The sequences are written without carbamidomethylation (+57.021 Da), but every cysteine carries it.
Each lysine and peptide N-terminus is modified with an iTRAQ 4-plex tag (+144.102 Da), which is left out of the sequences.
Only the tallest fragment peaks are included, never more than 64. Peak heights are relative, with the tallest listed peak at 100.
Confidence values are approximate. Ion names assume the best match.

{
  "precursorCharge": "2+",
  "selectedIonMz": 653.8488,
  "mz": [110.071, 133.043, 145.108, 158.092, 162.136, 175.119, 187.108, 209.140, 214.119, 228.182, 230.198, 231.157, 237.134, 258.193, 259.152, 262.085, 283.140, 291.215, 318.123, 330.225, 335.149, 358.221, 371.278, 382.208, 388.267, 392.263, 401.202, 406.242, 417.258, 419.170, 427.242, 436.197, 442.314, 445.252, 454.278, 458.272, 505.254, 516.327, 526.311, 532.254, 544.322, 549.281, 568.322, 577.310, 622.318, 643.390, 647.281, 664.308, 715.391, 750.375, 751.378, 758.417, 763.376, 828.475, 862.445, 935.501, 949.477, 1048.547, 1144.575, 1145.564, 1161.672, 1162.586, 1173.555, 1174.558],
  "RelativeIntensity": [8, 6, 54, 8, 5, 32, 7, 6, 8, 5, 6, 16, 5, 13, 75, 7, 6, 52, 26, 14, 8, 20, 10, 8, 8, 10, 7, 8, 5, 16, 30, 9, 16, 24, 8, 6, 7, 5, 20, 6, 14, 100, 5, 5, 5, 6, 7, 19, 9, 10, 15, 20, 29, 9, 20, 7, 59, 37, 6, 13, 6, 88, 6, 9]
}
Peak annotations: 175.119 -> y1 +R, 335.149 -> y2 +C, 436.197 -> y3 +T, 549.281 -> y4 +L, 664.308 -> y5 +D, 763.376 -> y6 +V, 862.445 -> y7 +V, 949.477 -> y8 +S, 1048.547 -> y9 +V, 259.152 -> b1 +N, 358.221 -> b2 +V, 445.252 -> b3 +S, 544.322 -> b4 +V, 643.390 -> b5 +V, 758.417 -> b6 +D, 158.092 -> y1-NH3, 318.123 -> y2-NH3, 419.170 -> y3-NH3, 532.254 -> y4-NH3, 647.281 -> y5-NH3, 427.242 -> b3-H2O, 526.311 -> b4-H2O, 231.157 -> a1, 330.225 -> a2, 417.258 -> a3, 516.327 -> a4, 187.108 -> int. VS, 262.085 -> int. TC, 401.202 -> int. SVVD, 133.043 -> immonium C(cam), 145.108 -> tag ion
Top hit: NVSVVDLTCR
Certainty: firm
Monoisotopic mass: 1305.6833 Da
Backbone bonds with an ion: 9 of 9
Specificity: one end was not made by the enzyme

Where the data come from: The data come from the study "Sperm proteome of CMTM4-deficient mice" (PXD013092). This one is from Mus musculus. Proteolysis: trypsin. Instrument | Q Exactive.